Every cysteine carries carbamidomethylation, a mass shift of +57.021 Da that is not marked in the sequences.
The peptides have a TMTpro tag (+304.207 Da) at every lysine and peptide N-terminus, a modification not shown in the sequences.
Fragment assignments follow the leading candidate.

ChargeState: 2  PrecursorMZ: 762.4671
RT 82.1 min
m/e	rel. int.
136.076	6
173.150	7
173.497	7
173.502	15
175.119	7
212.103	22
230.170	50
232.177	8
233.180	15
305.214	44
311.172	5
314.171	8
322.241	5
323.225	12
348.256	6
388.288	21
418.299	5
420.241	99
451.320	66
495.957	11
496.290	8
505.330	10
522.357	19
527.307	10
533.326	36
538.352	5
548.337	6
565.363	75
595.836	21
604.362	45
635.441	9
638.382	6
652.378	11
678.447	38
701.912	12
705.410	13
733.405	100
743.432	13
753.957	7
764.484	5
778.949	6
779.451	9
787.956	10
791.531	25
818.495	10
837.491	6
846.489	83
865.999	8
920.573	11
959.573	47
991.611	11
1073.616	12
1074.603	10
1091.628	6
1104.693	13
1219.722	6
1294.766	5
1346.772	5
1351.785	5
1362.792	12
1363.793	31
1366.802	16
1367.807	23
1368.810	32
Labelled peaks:
451.320 → y1+
565.363 → y2+
678.447 → y3+
791.531 → y4+
920.573 → y5+
991.611 → y6+
1104.693 → y7+
420.241 → b1+
533.326 → b2+
604.362 → b3+
733.405 → b4+
846.489 → b5+
959.573 → b6+
1073.616 → b7+
548.337 → y2-NH3+
505.330 → a2+
705.410 → a4+
818.495 → a5+
753.957 → precursor-NH3++
314.171 → internal-LAE
305.214 → tag ion
Call: DLAELINK (high, 99%)
Formula: C56[13C]14H120N12[15N]4O20; Calculated mass: 1522.9216 Da; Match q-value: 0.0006; Source protein: Protein-tyrosine kinase 2-beta (Ptk2b, P70600); Protein's organism: Rattus norvegicus; Observed mass: 1522.920 Da

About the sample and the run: The specimen is from Rattus norvegicus. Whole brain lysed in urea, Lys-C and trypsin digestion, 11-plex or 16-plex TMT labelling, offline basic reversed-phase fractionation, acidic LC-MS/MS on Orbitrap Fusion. The sample: material: whole brain. Protein digestion was performed with trypsin. Spectra were acquired by HCD fragmentation; the instrument was Orbitrap Fusion.